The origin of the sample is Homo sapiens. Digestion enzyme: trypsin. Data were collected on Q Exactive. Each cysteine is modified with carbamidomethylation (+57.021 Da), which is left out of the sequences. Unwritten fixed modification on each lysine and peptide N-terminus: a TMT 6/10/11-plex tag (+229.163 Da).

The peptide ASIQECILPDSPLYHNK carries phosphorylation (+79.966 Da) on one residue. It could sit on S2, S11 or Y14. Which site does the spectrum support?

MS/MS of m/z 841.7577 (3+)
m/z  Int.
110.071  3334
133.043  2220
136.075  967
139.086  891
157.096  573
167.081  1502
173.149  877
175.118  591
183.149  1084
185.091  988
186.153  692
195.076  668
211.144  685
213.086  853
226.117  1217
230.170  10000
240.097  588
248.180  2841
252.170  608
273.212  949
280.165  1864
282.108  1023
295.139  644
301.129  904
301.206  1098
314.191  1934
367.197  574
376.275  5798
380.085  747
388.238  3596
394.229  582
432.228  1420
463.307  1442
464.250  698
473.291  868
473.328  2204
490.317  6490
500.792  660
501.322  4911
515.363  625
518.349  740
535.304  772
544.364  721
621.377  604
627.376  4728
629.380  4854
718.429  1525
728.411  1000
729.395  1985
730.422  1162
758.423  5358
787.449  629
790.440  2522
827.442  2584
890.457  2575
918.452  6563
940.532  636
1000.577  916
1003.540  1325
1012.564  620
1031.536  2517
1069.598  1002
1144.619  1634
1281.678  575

It is on S11, making the peptide ASIQECILPDS[Phospho]PLYHNK. The observation of y6++ at 500.792, y4+ at 790.440 and y6+ at 1000.577 is consistent with S11 and inconsistent with Y14. Localization to S11 is in line with b3+ at 501.322, b5+ at 758.423 and b6+ at 918.452; localization to S2 is not.

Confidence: 0.90
Fragment assignments: 110.071 immonium H; 133.043 immonium C(cam); 136.075 immonium Y; 183.149 internal LP-CO; 185.091 internal PD-CO; 211.144 internal LP; 213.086 internal PD; 230.170 cleaved tag; 273.212 a1+; 301.129 internal YH; 301.206 b1+; 314.191 y3++; 376.275 y1+; 380.085 internal PDS[Phospho]; 388.238 b2+; 473.291 y2-NH3+; 473.328 a3+; 490.317 y2+; 500.792 y6++; 501.322 b3+; 535.304 y7-H3PO4++; 627.376 y3+; 629.380 b4+; 730.422 a5+; 758.423 b5+; 790.440 y4+; 890.457 a6+; 918.452 b6+; 1000.577 y6+; 1003.540 a7+; 1031.536 b7+; 1069.598 y7-H3PO4+; 1144.619 b8+; 1281.678 y9-H3PO4+